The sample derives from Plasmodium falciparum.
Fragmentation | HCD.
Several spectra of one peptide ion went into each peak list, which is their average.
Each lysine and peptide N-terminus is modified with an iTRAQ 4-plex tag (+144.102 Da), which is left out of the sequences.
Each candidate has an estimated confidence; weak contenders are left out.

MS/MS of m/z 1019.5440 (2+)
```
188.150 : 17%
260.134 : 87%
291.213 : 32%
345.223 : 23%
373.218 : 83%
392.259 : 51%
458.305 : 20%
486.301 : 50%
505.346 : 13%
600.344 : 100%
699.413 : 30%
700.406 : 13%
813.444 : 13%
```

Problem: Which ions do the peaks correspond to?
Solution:
y_1 291.213
y_2 392.259
y_3 505.346
b_1 260.134
b_2 373.218
b_3 486.301
b_4 600.344
b_5 699.413
a_2 345.223
a_3 458.305
b_5 13C 700.406

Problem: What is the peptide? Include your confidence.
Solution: DILNVNYNNNNTITK
Posterior probability: 99%
Other possibilities: none